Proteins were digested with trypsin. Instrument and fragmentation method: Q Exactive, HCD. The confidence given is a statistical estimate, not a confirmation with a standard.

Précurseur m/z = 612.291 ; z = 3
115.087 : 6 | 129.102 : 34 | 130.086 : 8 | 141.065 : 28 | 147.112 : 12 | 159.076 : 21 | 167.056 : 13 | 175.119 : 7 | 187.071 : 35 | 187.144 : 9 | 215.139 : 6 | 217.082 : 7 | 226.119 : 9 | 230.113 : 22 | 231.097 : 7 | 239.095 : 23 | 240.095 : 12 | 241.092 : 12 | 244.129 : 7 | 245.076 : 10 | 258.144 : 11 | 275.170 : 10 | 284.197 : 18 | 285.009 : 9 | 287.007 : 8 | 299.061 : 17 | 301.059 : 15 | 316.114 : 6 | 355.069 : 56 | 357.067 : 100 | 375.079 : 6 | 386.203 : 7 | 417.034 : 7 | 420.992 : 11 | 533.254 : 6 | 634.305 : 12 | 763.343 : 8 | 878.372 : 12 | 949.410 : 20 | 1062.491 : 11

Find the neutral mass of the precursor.
(m/z − 1.00728) × 3 = 1833.851 Da.

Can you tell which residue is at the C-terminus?
The residue is lysine (K).

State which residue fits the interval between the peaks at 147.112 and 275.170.
The residue mass of glutamine (Q) is 128.059, which matches the gap of 128.058.

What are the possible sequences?
ADETLDKLADETEEQK
Conf.: 99%

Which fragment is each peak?
147.112 y1 +K | 275.170 y2 +Q | 533.254 y4 +EE | 634.305 y5 +T | 763.343 y6 +E | 878.372 y7 +D | 949.410 y8 +A | 1062.491 y9 +L | 187.071 b2 +AD | 316.114 b3 +E | 129.102 y1-H2O | 130.086 y1-NH3 | 258.144 y2-NH3 | 386.203 y3-H2O | 159.076 a2

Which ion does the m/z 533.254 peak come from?
For m/z 533.254, the assignment is y4: the last 4 residues (EEQK), charge 1+.

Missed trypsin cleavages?
The number of missed sites is 1: after K7.